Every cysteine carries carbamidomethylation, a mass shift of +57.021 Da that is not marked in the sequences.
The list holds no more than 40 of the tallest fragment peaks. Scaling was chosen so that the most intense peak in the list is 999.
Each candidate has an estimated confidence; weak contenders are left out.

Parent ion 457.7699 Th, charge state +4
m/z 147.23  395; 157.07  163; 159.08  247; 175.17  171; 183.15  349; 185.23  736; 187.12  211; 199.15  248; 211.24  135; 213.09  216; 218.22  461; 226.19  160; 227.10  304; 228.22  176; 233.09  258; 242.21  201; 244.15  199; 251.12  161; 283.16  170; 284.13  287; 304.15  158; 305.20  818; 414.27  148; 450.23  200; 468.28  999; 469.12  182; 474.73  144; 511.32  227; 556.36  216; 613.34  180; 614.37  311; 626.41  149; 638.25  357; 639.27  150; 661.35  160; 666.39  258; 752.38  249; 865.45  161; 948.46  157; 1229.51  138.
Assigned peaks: y1 at 147.23 | a2 at 185.23 | b2 at 213.09 | y2 at 218.22 | y3 at 305.20 | y4-H2O at 450.23 | y4 at 468.28 | y4 isotope at 469.12 | b5 at 511.32 | b6 at 626.41 | y6 at 638.25 | y6 isotope at 639.27 | y16(2+) at 865.45
First choice: VLKGIDKPIPEGLYSAK
ID confidence: secure, 99%
Competing matches: none in contention
Mods: none
Monoisotopic mass: 1827.0506 Da
Error: -0.0 ppm
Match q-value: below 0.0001
Protein's organism: Escherichia coli
Neutral mass: 1827.050 Da
Residues the ladder does not order: K3-I5, K7-E11, G12-L13

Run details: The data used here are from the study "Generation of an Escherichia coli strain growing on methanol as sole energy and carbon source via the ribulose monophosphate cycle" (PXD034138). Organism of origin: Escherichia coli. Sample conditions: material: cells. The protein sample was treated with trypsin for digestion. Instrument: Orbitrap Fusion Lumos. Low-resolution MS/MS; allow 0.5 m/z on fragment masses.